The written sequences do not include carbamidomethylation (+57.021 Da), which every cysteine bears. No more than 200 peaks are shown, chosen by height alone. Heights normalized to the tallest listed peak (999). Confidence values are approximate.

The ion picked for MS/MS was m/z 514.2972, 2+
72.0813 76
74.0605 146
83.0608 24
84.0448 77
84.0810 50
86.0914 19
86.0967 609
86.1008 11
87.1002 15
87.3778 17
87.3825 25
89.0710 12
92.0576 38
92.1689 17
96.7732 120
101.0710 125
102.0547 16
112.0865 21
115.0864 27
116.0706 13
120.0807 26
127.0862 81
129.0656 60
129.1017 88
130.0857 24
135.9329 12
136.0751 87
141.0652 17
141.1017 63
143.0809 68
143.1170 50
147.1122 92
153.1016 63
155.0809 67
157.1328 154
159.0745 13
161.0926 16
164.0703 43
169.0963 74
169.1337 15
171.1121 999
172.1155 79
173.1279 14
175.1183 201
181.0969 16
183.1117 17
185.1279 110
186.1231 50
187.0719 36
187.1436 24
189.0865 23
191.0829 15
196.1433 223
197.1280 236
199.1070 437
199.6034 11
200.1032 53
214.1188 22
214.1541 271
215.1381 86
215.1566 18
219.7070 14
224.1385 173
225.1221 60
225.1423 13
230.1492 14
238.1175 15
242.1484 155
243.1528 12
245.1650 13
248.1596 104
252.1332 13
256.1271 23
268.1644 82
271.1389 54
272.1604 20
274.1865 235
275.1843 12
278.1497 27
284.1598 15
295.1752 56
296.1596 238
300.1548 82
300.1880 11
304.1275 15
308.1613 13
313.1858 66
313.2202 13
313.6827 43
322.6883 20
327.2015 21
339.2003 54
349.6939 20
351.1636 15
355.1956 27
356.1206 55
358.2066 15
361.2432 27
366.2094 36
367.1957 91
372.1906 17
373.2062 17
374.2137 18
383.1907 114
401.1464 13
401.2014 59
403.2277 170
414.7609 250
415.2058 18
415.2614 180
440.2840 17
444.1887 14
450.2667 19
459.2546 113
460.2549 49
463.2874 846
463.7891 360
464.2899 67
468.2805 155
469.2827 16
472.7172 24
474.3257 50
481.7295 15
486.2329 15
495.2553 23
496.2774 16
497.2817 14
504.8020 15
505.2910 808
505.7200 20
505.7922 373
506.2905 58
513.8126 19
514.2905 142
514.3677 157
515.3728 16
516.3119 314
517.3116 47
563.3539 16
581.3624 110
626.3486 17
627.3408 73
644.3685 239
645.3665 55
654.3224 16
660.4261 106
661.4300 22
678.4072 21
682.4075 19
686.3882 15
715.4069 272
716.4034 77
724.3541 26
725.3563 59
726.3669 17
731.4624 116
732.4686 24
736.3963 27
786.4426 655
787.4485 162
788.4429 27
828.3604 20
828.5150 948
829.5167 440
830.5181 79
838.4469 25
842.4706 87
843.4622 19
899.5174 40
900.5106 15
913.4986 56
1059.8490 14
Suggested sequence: QLAAQLEVR
Posterior probability: 99%
Could also be: none
Mods: none | Theoretical neutral mass: 1026.5822 Da | Matched intensity: 37% | Backbone bonds with an ion: 8 of 8 | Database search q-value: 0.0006 | Neutral mass: 1026.580 Da
Peak annotations: immonium V 72.08, immonium E-H2O 84.04, immonium L/I 86.10, immonium L/I isotope 87.10, a1+ 101.07, immonium E 102.05, immonium R-NH3 112.09, y1+ 175.12, a2+ 214.15, a2+ isotope 215.16, b2-H2O+ 224.14, b2-NH3+ 225.12, b2-H2O+ isotope 225.14, b2+ 242.15, b2+ isotope 243.15, AAQ internal 271.14, y2+ 274.19, b3-H2O+ 295.18, b3-NH3+ 296.16, b3+ 313.19, y5-H2O++ 313.68, y5++ 322.69, y6-NH3++ 349.69, y6++ 358.21, b4-H2O+ 366.21, b4-NH3+ 367.20, y3+ 403.23, y8++ 450.27, b5-NH3+ 495.26, parent-H2O++ 505.29, parent-H2O++ isotope 505.79, parent-H2O++ 2nd isotope 506.29, y4+ 516.31, y4+ isotope 517.31, y5-NH3+ 627.34, y5+ 644.37, y5+ isotope 645.37, y6+ 715.41, b7-H2O+ 736.40, y7+ 786.44, y7+ isotope 787.45
Likely also present: TPPASVLITK (2+, m/z 513.81): y1+ 147.11, b2+ 199.11, y2+ 248.16, y3+ 361.24, y4+ 474.33, y6+ 660.43, y7+ 731.46, y8+ 828.52

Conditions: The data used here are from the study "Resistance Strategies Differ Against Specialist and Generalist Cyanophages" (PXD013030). Recorded for this sample: organism: Synechococcus; treatment: cyanophage infection. The proteins underwent trypsin digestion. Setup: Q Exactive, HCD.